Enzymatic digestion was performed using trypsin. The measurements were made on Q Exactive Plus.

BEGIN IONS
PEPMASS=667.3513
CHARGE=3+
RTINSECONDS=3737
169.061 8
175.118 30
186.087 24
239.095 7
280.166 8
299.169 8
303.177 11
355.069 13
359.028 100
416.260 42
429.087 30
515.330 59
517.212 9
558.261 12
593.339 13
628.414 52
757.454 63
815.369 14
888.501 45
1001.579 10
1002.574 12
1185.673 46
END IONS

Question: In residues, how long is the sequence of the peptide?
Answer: 17 residues long.

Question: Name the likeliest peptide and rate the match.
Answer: {"GQIDQC[Carbamidomethyl]IPSLMELVLQR": "99%"}

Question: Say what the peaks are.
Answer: 175.118 -> y1 | 303.177 -> y2 | 416.260 -> y3 | 515.330 -> y4 | 628.414 -> y5 | 757.454 -> y6 | 888.501 -> y7 | 1001.579 -> y8 | 1185.673 -> y10 | 593.339 -> y10^2 | 186.087 -> b2 | 299.169 -> b3 | 815.369 -> b7 | 169.061 -> b2-NH3 | 558.261 -> internal-PSLME | 1002.574 -> y8 iso1

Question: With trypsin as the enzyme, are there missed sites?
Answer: It has none.